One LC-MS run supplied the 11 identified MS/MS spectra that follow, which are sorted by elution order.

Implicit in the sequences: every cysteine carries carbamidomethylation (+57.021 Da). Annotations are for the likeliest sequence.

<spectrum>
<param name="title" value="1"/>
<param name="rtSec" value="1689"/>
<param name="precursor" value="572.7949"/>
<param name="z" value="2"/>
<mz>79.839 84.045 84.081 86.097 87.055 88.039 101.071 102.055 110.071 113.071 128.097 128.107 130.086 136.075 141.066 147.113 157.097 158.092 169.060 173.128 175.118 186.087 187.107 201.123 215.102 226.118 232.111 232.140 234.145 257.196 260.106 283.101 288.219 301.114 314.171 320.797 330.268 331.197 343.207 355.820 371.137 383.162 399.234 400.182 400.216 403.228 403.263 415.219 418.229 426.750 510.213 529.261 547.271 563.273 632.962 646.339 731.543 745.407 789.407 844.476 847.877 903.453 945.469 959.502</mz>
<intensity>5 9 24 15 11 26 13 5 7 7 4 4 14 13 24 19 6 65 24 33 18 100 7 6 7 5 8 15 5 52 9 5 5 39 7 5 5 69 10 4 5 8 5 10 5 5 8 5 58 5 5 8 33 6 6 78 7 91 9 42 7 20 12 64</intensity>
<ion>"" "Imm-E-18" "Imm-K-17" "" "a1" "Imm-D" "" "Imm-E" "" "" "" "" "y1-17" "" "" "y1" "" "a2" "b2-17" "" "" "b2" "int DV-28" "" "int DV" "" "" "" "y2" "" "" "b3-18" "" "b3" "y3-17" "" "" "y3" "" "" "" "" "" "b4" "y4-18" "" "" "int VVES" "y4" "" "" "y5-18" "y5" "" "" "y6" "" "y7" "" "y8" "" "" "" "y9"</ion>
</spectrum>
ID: NADVVVESPSK
P(correct): 99%
Competing matches: none in contention
Error: -1.7 ppm
Stretches of unproven order: N1-A2

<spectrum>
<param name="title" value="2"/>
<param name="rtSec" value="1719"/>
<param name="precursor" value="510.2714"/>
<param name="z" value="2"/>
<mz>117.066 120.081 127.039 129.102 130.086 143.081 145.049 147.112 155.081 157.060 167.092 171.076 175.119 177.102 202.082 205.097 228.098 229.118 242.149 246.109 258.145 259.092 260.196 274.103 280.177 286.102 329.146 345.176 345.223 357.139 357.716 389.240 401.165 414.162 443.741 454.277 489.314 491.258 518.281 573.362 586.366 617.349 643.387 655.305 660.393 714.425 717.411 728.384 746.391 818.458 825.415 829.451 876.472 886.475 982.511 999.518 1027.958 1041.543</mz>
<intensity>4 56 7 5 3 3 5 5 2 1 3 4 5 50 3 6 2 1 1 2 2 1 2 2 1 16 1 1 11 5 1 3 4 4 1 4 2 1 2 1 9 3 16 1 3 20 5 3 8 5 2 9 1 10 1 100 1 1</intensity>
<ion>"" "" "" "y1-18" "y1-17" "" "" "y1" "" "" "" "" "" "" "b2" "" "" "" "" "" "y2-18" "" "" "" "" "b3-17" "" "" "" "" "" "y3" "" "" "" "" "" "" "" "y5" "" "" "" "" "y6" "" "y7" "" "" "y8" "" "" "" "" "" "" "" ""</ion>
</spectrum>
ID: SNTGSALLEK
P(correct): 90%
Competing matches: none in contention
Error: -1.2 ppm
Organism: Schistosoma mansoni
Stretches of unproven order: S1-N2, A6-L7, L8-E9

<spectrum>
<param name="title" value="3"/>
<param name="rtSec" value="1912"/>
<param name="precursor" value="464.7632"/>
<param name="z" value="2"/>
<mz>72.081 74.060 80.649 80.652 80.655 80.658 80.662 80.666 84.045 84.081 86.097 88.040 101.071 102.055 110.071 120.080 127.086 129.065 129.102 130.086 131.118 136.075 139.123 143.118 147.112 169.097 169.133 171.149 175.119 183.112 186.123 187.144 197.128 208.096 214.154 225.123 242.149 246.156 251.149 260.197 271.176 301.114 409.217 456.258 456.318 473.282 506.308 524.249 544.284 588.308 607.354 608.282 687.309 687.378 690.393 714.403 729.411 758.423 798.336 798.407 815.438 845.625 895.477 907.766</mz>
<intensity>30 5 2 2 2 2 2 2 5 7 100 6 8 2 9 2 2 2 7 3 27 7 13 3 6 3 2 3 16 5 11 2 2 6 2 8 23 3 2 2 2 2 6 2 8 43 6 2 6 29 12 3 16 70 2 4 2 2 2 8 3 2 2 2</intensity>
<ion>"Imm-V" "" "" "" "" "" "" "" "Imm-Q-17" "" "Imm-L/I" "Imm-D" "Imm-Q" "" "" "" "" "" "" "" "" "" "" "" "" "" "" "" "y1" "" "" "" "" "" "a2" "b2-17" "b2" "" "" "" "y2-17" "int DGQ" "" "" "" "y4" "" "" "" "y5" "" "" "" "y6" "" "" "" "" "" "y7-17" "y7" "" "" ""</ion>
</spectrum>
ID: LQVDGQIR
P(correct): 99%
Competing matches: none in contention
Error: -2.1 ppm
Stretches of unproven order: G5-I7

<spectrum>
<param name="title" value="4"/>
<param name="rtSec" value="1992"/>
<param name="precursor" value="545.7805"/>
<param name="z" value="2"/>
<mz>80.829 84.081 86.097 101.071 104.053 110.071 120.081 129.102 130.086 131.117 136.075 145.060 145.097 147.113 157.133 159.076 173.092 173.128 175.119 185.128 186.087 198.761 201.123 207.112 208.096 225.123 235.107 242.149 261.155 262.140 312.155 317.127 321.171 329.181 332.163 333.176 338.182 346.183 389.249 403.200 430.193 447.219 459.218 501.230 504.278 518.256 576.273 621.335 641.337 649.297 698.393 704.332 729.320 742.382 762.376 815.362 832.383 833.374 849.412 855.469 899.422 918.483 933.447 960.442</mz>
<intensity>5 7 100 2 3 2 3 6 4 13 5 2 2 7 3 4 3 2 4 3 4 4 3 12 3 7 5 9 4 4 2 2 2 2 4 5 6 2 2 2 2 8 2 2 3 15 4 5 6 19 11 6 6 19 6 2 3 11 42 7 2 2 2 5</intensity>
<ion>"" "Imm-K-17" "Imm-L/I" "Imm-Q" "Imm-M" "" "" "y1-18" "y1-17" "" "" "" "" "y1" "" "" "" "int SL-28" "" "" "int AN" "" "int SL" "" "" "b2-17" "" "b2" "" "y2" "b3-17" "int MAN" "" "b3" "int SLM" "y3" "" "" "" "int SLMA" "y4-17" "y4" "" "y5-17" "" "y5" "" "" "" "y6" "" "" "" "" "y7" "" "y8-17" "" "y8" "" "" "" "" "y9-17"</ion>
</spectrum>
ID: IQSLMANADK
P(correct): 99%
Competing matches: none in contention
Error: -2.2 ppm
Organism: Schistosoma mansoni
Stretches of unproven order: I1-Q2
Probably co-isolated: SFITHDTIR, charge 2, m/z 545.29; its peaks: y1 175.119, b2 235.107, y3 389.249, y4 504.278, y5 641.337, y6 742.382, y7 855.469

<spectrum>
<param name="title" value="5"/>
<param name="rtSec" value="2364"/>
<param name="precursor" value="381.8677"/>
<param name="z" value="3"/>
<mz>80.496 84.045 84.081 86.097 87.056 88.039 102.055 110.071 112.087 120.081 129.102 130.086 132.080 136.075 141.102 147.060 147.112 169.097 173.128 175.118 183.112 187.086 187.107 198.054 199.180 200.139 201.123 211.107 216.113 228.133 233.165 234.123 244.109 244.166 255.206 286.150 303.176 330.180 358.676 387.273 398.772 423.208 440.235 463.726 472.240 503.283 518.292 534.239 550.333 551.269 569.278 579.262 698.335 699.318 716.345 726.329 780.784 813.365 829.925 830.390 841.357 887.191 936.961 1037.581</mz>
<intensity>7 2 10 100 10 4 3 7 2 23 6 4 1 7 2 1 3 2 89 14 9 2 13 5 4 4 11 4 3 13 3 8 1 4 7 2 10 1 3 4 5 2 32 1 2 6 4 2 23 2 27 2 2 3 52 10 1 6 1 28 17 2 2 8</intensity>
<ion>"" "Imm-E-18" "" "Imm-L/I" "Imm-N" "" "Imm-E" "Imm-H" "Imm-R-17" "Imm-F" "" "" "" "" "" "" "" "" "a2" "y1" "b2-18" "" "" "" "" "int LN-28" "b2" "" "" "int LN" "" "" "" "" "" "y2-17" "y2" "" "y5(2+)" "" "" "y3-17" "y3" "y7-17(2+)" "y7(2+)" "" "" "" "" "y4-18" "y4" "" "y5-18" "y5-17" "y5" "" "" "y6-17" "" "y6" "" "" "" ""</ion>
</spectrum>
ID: SLLNFEHQR
P(correct): 99%
Competing matches: none in contention
Error: -1.7 ppm
Organism: Schistosoma mansoni
Stretches of unproven order: S1-L2

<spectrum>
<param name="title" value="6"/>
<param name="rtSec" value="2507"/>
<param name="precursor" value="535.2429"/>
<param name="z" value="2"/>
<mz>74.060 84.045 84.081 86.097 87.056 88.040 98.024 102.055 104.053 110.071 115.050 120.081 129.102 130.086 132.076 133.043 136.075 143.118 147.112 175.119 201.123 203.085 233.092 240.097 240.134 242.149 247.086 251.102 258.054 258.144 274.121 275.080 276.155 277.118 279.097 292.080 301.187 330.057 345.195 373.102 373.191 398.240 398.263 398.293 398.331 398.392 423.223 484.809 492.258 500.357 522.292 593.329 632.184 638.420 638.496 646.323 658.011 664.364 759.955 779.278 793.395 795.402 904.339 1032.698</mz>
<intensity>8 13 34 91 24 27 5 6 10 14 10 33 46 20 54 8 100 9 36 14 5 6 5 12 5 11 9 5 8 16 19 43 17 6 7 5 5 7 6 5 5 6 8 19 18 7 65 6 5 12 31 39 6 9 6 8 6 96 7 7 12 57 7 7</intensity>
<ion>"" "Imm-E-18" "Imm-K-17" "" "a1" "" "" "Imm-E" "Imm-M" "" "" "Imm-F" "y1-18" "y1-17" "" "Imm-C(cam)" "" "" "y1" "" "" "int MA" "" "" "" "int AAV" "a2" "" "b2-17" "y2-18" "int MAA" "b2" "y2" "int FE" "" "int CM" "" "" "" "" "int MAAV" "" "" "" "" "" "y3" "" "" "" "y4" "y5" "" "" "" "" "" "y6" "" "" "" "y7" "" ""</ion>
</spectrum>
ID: NCMAAVFEK
P(correct): 99%
Competing matches: none in contention
Error: -1.9 ppm
Organism: Schistosoma mansoni
Stretches of unproven order: N1-C2

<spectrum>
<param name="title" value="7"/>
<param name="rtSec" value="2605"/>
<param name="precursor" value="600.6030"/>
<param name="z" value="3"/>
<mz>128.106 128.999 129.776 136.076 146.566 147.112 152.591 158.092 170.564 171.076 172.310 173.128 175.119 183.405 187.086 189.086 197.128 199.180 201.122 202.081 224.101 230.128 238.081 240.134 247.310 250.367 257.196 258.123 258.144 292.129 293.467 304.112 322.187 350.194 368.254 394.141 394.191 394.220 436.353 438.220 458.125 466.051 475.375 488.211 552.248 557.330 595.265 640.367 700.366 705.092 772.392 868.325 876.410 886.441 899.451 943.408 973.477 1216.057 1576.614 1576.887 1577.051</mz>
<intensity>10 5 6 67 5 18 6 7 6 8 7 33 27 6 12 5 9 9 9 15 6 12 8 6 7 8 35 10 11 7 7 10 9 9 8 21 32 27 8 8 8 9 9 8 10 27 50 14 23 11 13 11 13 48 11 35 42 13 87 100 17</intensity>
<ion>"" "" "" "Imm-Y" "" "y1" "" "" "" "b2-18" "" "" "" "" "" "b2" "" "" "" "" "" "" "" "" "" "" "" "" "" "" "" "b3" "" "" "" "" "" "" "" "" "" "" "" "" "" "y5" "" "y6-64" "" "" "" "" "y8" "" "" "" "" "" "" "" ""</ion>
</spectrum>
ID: STDYQEISGDM[Oxidation]PAELK
P(correct): 90%
Competing matches: none in contention
Error: -3.3 ppm
Stretches of unproven order: S1-T2, Y4-S8, G9-M11, P12-L15

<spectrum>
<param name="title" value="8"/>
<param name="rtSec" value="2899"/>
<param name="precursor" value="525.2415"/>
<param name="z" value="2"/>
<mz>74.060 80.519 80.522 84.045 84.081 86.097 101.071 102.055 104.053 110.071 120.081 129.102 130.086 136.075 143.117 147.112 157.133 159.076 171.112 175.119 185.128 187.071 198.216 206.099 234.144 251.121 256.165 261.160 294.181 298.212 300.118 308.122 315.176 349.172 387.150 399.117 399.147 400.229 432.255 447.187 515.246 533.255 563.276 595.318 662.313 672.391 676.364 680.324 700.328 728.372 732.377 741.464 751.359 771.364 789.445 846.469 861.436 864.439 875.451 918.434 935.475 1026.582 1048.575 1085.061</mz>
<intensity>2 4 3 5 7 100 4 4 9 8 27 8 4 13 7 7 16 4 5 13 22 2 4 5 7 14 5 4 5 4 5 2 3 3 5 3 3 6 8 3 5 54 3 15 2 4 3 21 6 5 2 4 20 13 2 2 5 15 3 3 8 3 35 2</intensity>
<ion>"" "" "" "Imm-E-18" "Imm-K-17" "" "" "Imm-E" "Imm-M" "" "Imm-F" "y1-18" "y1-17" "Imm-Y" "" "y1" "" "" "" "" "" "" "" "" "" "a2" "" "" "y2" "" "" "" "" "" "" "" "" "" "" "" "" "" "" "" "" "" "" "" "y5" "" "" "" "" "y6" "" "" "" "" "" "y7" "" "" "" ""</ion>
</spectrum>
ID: MFAYNEFK
P(correct): 99%
Competing matches: none in contention
Error: -0.3 ppm
Organism: Schistosoma mansoni
Stretches of unproven order: Y4-E6
Probably co-isolated: IAIAFPSDSK, charge 2, m/z 524.79; its peaks: b2 185.128, y2 234.144, b3 298.212, y3 349.172, y5 533.255, y6 680.324, y7 751.359, y8 864.439, y9 935.475

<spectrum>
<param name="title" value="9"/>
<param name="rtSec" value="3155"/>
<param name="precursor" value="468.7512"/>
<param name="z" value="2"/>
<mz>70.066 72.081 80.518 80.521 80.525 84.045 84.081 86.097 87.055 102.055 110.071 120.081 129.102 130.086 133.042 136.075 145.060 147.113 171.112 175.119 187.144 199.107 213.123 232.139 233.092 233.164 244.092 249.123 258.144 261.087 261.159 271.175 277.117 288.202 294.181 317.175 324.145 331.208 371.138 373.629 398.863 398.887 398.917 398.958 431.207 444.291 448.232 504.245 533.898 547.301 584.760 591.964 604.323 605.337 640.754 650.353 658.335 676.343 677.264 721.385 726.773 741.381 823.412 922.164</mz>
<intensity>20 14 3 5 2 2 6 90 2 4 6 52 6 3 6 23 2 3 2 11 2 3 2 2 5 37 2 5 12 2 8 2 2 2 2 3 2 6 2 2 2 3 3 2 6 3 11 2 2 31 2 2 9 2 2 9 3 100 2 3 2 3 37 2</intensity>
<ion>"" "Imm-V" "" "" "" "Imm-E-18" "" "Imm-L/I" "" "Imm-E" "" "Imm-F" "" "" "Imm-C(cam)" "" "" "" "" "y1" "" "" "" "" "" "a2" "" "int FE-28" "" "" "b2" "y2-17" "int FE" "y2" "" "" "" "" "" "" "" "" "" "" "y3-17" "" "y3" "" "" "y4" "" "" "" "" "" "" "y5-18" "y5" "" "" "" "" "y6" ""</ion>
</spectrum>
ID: LFEVCLR
P(correct): 99%
Competing matches: none in contention
Error: -2.2 ppm
Organism: Schistosoma mansoni
Stretches of unproven order: none
Probably co-isolated: YNPTWHCIVGR, charge 3, m/z 468.23; its peaks: y2 232.139, y3 331.208, y4 444.291, y5 604.323, y6 741.381

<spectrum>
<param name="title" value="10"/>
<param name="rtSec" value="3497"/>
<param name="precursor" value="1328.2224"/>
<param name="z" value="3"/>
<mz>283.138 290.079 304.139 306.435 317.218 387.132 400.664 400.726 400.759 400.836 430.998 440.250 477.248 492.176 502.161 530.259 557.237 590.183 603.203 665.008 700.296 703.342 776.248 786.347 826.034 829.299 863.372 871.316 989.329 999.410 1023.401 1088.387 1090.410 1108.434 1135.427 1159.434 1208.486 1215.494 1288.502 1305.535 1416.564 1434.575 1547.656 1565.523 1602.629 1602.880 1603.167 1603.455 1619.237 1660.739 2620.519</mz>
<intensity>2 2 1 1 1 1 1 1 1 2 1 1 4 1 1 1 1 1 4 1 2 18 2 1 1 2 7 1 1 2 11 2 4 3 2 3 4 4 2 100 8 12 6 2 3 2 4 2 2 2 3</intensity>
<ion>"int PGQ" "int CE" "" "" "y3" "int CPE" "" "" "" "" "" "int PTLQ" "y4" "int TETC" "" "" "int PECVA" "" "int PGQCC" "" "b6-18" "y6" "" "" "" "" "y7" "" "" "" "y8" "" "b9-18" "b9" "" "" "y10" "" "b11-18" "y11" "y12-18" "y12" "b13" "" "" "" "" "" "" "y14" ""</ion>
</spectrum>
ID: EVVCETETCPTLQCGEDEGQLLEPGQCCPECVAK
P(correct): 90%
Competing matches: none in contention
Error: -1.3 ppm
Organism: Schistosoma mansoni
Stretches of unproven order: E1-C9, P10-Q13, C14-Q20, G25-Q26, P29-E30, V32-K34

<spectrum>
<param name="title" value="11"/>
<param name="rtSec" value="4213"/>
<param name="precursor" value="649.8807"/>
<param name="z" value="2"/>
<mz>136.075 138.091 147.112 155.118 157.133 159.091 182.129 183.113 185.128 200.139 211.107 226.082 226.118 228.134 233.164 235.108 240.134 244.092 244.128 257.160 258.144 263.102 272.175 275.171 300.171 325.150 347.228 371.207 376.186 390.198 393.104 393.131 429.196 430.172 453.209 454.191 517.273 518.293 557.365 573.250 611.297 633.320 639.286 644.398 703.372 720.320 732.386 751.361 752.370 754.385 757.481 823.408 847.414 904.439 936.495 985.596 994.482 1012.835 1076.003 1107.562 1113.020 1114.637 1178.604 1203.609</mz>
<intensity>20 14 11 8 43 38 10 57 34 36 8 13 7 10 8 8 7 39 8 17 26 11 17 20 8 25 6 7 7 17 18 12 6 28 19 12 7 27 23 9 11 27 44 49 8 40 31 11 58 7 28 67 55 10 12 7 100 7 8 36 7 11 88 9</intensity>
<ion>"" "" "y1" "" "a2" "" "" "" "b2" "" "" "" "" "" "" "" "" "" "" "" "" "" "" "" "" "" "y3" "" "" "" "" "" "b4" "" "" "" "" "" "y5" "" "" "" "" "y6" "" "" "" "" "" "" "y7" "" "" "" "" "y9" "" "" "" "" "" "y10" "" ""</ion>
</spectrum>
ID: ALEDLISPIISK
P(correct): 99%
Competing matches: none in contention
Error: -1.9 ppm
Organism: Schistosoma mansoni
Stretches of unproven order: A1-L2, P8-I9, I10-S11
Probably co-isolated: QVNEWIALFDVDKDQK, charge 3, m/z 650.00; its peaks: b2 228.134, y2 275.171, y3 390.198, y4 518.293, y5 633.320, y6 732.386, y7 847.414, y8 994.482, y9 1107.562, y10 1178.604

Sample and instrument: Sampled organism(s): Schistosoma mansoni. Reanalysis of shotgun proteomics data from dissected esophageal fragments of adult Schistosoma mansoni worms, aimed at characterising esophageal gland proteins (such as MEG proteins) as potential vaccine antigens. The original design compared esophageal fragments with the posterior male body as a reference proteome. Dissected worm fragments were sonicated, denatured with RapiGest, reduced, alkylated and trypsin-digested; 700 ng of peptides per run were separated over a 90 min gradient on a Q Exactive HF in positive mode with Top16 DDA. Sample details: material: esophageal fragment of adult worm; time: adult, 45 days after mouse infection. Proteins were cut into peptides with trypsin. Data acquired on Q Exactive HF.